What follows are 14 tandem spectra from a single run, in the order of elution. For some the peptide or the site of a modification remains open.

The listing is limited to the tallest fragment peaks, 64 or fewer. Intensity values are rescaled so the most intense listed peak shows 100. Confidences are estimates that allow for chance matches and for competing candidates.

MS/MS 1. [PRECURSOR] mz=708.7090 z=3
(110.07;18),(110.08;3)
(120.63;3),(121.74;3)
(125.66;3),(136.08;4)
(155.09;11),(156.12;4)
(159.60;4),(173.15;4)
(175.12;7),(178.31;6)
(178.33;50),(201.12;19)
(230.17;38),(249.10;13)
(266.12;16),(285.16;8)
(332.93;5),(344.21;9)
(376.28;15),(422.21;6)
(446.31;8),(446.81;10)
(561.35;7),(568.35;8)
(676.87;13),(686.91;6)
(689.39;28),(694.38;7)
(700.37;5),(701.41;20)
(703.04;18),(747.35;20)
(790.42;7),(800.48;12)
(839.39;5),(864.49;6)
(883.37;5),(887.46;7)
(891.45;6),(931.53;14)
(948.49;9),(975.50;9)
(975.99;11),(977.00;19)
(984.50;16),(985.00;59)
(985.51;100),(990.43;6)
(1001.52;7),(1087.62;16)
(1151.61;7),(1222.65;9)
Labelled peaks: {"376.28": "y1", "689.39": "y10++", "790.42": "y12++", "344.21": "b1", "747.35": "b5", "990.43": "b8", "703.04": "prec-NH3+++", "230.17": "cleaved tag"}
Peptide: [+229.1629]-NSNSDGGEGGEGTK[+229.1629]K[+229.1629]
Confidence in the match: probable
Other possibilities: none
Order not fixed by the main ion series: S2-N3, S4-D5, G6-E8, G9-K14

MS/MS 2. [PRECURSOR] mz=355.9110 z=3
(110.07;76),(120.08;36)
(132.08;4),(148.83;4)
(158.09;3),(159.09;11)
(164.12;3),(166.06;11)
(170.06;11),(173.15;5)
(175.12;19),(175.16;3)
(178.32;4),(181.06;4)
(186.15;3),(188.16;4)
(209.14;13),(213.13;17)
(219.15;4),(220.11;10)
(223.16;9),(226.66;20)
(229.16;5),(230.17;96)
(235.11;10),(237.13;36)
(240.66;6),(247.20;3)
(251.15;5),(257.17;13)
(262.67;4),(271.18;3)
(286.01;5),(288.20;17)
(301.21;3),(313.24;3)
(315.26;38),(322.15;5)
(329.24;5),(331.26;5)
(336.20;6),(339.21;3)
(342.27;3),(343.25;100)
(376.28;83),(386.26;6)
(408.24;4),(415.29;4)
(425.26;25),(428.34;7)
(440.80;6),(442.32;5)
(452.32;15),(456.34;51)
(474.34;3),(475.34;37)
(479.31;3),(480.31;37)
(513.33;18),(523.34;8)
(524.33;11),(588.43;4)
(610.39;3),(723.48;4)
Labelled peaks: none
Peptide: unassigned

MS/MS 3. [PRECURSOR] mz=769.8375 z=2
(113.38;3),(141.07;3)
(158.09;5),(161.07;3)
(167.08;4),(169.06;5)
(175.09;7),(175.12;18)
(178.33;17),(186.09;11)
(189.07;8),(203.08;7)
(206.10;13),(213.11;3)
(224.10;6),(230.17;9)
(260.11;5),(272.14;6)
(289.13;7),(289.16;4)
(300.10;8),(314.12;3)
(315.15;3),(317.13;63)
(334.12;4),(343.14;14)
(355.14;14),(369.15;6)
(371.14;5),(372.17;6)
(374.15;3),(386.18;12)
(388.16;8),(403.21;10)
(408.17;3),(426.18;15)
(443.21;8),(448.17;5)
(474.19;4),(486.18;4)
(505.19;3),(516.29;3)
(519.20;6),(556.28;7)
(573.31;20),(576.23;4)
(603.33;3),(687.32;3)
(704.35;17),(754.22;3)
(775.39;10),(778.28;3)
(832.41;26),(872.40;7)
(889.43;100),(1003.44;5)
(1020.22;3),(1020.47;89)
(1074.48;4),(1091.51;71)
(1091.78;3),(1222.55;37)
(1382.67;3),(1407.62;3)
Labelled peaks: none
Peptide: no confident match

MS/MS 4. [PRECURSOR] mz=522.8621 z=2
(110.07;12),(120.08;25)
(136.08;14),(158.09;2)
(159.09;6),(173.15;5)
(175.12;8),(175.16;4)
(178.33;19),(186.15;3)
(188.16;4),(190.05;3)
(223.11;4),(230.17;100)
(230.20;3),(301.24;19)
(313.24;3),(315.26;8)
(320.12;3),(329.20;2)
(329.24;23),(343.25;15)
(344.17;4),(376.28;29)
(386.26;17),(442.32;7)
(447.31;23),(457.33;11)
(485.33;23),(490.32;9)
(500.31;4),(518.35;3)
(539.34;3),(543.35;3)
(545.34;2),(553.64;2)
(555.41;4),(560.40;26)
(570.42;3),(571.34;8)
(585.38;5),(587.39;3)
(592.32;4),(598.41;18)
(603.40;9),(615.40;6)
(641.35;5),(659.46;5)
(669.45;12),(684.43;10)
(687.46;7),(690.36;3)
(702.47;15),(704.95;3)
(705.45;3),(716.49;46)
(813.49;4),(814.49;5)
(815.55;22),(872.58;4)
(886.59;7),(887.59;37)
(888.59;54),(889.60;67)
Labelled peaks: none
Peptide: unidentified

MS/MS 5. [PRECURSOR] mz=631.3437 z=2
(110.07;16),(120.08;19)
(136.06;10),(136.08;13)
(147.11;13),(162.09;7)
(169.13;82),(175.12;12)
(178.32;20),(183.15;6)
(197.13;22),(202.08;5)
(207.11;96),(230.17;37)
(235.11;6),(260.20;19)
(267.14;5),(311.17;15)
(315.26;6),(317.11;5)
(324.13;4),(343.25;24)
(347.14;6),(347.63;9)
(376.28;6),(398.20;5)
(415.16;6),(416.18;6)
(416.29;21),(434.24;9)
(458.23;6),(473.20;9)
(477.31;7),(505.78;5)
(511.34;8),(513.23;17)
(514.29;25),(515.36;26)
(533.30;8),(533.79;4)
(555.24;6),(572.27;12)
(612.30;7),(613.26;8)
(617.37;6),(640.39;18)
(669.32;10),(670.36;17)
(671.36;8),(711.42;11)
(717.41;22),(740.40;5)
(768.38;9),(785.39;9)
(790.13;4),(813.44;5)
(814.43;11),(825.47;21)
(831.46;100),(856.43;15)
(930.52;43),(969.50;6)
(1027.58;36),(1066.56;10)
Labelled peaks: none
Peptide: no confident match

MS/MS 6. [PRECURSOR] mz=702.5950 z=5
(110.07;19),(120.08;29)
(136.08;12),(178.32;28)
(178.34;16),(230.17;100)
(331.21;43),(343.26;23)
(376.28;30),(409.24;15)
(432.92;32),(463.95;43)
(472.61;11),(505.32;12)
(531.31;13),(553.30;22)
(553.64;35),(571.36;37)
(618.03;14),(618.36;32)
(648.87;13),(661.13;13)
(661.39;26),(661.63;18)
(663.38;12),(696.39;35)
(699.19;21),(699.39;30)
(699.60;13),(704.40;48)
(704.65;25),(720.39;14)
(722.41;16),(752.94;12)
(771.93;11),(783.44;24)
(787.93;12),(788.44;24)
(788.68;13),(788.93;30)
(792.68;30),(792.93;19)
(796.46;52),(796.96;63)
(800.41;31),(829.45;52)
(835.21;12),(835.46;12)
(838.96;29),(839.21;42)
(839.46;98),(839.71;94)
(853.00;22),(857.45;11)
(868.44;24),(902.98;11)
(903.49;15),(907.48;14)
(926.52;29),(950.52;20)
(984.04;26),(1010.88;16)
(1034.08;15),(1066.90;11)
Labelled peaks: none
Peptide: no peptide assigned

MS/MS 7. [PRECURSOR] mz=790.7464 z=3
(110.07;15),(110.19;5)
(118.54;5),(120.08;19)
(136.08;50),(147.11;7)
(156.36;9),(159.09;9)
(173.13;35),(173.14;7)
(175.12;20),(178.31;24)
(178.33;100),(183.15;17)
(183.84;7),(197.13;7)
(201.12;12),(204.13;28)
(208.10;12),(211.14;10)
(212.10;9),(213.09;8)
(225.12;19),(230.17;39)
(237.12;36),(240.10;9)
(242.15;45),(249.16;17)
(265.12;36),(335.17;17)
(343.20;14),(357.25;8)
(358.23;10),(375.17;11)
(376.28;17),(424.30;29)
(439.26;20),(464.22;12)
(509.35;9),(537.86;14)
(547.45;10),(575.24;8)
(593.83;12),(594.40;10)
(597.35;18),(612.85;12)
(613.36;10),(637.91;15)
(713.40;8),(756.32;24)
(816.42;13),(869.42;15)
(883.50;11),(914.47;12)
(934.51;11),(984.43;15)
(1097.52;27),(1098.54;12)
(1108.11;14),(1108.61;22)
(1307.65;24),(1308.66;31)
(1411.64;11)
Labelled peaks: none
Peptide: no reliable match

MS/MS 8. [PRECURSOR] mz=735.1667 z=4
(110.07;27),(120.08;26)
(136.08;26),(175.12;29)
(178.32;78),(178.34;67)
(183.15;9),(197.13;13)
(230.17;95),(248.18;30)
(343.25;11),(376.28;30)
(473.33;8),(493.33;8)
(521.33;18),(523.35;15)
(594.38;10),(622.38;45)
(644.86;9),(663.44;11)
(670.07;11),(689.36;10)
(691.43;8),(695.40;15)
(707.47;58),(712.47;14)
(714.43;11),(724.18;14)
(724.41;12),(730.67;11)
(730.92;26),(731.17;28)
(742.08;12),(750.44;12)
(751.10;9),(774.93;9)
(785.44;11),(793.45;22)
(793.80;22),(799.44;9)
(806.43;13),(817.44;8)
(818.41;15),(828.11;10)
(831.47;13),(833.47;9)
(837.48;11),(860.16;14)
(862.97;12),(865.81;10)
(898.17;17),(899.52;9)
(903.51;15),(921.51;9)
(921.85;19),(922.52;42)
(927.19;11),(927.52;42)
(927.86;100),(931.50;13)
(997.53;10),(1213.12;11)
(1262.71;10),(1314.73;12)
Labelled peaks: {"175.12": "y1", "689.36": "y6", "818.41": "y7", "695.40": "y10++", "742.08": "y15+++", "828.11": "y17+++", "865.81": "y18+++", "343.25": "b1", "714.43": "b4", "899.52": "b6", "774.93": "b9++", "750.44": "b13+++", "793.45": "b14+++", "860.16": "b16+++", "898.17": "b17+++", "921.85": "b18+++", "730.67": "prec-H2O++++", "730.92": "prec-NH3++++", "136.08": "immonium Y", "230.17": "cleaved tag", "731.17": "prec-NH3++++ 13C"}
Peptide: [+229.1629]-LLEEANK[+229.1629]YEK[+229.1629]TIEELSNAR
Confidence in the match: possible
Other possibilities: none

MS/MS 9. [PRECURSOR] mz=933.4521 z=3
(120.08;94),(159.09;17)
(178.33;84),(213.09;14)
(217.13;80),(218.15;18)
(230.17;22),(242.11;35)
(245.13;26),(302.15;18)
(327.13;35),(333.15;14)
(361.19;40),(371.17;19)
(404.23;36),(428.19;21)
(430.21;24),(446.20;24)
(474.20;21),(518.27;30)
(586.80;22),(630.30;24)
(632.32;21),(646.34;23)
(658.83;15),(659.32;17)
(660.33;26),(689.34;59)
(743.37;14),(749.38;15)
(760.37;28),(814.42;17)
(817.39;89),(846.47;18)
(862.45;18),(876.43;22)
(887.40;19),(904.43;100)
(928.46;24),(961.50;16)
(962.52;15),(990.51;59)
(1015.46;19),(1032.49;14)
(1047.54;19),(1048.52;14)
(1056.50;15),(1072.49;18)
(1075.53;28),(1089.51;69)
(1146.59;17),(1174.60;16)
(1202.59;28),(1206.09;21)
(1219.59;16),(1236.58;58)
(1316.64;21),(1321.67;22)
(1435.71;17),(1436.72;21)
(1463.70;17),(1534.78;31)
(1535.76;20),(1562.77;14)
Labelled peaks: none
Peptide: no peptide assigned

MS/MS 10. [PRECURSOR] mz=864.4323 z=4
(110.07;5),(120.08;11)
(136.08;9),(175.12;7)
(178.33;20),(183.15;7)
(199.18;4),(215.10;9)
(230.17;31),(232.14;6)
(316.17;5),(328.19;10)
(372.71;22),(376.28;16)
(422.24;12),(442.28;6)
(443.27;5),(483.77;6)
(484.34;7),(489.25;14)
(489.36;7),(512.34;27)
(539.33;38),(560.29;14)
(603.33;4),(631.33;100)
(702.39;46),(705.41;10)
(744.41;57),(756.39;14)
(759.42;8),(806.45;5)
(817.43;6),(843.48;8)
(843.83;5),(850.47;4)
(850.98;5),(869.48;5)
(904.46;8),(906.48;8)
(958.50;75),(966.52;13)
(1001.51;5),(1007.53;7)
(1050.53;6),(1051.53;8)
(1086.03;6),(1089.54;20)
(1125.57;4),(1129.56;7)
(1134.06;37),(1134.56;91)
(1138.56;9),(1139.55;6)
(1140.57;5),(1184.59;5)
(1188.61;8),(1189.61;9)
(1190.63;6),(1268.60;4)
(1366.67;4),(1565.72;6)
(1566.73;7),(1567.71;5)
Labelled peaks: none
Peptide: unknown

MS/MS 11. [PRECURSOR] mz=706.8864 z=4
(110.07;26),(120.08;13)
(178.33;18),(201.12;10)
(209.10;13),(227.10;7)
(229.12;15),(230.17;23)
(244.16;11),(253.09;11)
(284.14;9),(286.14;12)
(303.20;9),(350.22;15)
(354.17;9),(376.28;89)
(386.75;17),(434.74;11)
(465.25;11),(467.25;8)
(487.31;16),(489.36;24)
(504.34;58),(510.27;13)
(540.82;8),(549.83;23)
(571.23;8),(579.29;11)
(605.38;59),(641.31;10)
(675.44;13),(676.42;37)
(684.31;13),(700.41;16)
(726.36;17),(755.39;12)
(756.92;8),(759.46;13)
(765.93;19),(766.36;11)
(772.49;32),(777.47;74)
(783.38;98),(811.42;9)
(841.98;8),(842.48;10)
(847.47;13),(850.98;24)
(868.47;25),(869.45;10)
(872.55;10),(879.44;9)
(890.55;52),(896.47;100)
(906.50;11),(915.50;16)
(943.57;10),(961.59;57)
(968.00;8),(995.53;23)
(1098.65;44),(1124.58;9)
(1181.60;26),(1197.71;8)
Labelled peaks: none
Peptide: not identified

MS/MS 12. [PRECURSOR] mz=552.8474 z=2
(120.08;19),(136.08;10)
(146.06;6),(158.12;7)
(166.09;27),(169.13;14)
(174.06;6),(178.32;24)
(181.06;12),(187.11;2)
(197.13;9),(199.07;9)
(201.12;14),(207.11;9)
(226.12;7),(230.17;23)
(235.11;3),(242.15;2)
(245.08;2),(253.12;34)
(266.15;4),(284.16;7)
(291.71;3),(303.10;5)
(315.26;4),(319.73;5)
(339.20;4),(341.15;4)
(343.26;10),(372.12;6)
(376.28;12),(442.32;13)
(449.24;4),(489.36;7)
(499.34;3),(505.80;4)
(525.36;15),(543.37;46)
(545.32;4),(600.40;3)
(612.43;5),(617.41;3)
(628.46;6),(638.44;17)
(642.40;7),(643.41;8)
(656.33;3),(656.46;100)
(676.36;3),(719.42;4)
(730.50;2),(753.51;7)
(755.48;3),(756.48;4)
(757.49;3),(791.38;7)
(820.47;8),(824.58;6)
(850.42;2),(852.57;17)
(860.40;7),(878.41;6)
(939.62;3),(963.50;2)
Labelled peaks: none
Peptide: no peptide assigned

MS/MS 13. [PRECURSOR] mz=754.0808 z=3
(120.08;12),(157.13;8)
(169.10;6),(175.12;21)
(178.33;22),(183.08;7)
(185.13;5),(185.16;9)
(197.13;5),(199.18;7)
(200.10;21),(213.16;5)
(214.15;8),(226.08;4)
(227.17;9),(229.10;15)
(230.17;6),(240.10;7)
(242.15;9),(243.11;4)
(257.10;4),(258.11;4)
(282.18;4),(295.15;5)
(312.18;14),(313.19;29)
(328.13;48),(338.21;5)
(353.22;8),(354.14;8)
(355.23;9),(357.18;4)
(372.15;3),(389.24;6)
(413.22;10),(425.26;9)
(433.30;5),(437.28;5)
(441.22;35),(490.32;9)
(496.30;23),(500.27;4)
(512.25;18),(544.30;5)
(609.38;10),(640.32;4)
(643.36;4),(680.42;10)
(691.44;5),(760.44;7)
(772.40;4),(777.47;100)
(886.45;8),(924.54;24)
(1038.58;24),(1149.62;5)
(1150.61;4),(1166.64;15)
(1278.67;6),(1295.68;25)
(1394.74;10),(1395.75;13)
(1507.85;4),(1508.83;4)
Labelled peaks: none
Peptide: unidentified

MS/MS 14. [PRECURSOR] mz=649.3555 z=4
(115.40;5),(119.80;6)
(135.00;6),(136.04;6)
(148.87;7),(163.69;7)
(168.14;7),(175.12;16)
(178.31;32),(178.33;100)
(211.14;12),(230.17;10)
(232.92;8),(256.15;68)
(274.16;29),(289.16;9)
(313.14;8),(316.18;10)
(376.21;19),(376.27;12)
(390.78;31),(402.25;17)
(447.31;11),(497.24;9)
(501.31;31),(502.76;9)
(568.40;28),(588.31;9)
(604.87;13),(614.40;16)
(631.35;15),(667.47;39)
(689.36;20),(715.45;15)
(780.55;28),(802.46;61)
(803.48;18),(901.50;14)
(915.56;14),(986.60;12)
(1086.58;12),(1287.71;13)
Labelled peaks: none
Peptide: no peptide assigned

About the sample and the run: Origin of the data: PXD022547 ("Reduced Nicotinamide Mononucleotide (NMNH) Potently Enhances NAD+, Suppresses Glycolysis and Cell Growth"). The specimen is from Homo sapiens. Sample details: material: cultured cells. The proteins were cleaved with trypsin. Spectra were acquired by HCD fragmentation; the instrument was Orbitrap Fusion Lumos.